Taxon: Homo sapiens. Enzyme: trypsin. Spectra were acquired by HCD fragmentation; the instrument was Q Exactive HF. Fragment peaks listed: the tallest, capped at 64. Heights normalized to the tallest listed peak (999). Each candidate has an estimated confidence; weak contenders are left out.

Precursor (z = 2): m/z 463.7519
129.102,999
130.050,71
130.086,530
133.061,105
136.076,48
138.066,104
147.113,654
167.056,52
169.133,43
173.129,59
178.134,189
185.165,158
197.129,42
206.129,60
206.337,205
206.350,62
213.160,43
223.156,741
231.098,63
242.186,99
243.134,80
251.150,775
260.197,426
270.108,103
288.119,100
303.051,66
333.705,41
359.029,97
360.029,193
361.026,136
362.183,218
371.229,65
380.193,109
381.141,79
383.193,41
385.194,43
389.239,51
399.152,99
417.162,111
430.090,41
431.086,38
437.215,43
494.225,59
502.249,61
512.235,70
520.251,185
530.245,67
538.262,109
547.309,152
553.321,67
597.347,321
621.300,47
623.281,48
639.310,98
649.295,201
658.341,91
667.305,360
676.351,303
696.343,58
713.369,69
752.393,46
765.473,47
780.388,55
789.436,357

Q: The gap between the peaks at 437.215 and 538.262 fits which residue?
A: The difference is 101.047, which corresponds to threonine (T), residue mass 101.048.

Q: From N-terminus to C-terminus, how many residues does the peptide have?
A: The peptide is 8 residues long.

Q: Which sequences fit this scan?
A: HLEGTELK
Conf.: firm, 99%
Competing matches: -

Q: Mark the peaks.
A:
* 129.102 = y1-H2O
* 130.086 = y1-NH3
* 147.113 = y1
* 223.156 = a2
* 231.098 = internal-TE
* 242.186 = y2-H2O
* 243.134 = internal-LE
* 251.150 = b2
* 260.197 = y2
* 270.108 = internal-EGT-H2O
* 288.119 = internal-EGT
* 362.183 = b3-H2O
* 371.229 = y3-H2O
* 380.193 = b3
* 389.239 = y3
* 417.162 = internal-EGTE
* 437.215 = b4
* 520.251 = b5-H2O
* 538.262 = b5
* 547.309 = y5
* 639.310 = a6
* 649.295 = b6-H2O
* 658.341 = y6-H2O
* 667.305 = b6
* 676.351 = y6
* 752.393 = a7
* 780.388 = b7
* 789.436 = y7

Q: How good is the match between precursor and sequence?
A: We calculate m/z 463.7507, so the error is +2.5 ppm.

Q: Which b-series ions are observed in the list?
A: b2, b3, b4, b5, b6 and b7.

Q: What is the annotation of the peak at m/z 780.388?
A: The peak at m/z 780.388 belongs to b7, i.e. the first 7 residues (HLEGTEL), charge 1+.

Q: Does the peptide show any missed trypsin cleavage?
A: None were missed.